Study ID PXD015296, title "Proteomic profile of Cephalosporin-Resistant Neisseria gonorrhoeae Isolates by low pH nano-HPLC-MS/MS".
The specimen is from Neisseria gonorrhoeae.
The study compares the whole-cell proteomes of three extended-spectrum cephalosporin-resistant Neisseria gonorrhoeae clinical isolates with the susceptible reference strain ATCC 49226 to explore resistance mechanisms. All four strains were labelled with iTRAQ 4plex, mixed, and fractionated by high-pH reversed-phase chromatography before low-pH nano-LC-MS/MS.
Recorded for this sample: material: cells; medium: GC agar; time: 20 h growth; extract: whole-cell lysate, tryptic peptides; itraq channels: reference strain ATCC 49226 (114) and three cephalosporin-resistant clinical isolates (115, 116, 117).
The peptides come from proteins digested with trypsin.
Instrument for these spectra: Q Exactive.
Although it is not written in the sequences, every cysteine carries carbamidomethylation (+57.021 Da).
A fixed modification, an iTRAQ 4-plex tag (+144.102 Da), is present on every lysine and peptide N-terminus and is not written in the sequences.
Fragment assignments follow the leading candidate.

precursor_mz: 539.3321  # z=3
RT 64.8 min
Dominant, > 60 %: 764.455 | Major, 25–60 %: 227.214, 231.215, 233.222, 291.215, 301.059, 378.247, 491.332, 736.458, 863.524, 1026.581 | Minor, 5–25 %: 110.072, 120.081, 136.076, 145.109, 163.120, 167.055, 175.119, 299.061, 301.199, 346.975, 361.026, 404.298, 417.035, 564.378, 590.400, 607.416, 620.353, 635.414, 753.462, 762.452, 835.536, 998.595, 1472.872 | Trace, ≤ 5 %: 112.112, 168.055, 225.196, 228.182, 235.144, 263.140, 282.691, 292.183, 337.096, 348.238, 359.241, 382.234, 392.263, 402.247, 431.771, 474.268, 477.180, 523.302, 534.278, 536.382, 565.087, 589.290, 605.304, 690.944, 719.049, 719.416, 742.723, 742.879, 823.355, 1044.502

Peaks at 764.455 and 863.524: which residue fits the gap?
gap=99.069; residue=valine (V); residue mass=99.068

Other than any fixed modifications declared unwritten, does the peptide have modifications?
No modification to report.

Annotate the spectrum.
[(291.215, "y1"), (378.247, "y2"), (491.332, "y3"), (590.400, "y4"), (753.462, "y5"), (564.378, "b2"), (282.691, "b2++"), (635.414, "b3"), (764.455, "b4"), (863.524, "b5"), (1026.581, "b6"), (536.382, "a2"), (607.416, "a3"), (736.458, "a4"), (998.595, "a6"), (235.144, "int VY-CO"), (263.140, "int VY"), (120.081, "immonium F"), (136.076, "immonium Y"), (145.109, "cleaved tag")]

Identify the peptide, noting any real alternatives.
FKAEVYVLSK
Certainty: confident, 99%

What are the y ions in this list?
y1, y2, y3, y4 and y5.

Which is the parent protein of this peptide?
Elongation factor Tu (tuf, P48864), residues 305 to 314; it is shared, with other genes numbering 3.

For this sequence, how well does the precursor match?
A theoretical m/z of 539.3310 puts the error at +2.1 ppm.

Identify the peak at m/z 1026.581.
The annotation at m/z 1026.581 is b6, which stands for the first 6 residues (FKAEVY), charge 1+.